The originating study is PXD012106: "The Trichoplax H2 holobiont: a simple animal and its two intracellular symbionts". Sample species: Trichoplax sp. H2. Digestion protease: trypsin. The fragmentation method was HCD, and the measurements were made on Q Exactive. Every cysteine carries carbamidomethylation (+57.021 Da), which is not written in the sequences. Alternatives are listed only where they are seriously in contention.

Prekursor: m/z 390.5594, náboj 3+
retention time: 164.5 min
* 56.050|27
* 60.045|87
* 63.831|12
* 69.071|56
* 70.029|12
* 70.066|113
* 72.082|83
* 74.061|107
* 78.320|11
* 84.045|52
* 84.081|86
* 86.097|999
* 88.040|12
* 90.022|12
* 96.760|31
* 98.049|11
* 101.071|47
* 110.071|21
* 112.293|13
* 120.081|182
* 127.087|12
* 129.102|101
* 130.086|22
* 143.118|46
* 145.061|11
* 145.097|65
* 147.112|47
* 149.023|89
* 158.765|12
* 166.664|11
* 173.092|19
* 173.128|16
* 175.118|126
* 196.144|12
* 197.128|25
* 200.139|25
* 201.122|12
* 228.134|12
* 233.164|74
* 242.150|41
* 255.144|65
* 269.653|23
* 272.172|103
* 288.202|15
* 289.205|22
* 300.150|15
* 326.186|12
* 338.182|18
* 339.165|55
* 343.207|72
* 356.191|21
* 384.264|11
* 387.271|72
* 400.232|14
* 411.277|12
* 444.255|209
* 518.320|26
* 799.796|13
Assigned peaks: 60.045 Imm-S | 70.066 Imm-P | 74.061 Imm-T | 84.045 Imm-Q-NH3 | 86.097 Imm-L/I | 101.071 a1 | 145.061 internal SG | 145.097 internal TA-CO | 173.092 internal TA | 173.128 internal LS-CO | 175.118 y1 | 200.139 internal LN-CO | 201.122 internal LS | 228.134 internal LN | 242.150 b2 | 255.144 y2-NH3 | 272.172 y2 | 326.186 y3-NH3 | 338.182 b3-H2O | 339.165 b3-NH3 | 343.207 y3 | 356.191 b3 | 444.255 y4
Top hit: QLNLSGITAPR
ID confidence: confident, 99%
Modifications: none
Molecular formula: C50H88N16O16
Monoisotopic mass: 1168.6564 Da
Precursor mass error: -0.0 ppm
Explained intensity: 65%
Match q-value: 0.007
Source protein: Staphylococcal nuclease domain-containing protein 1 (TRIADDRAFT_49990, B3RRQ5)
Order not fixed by the main ion series: Q1-L2, L4-I7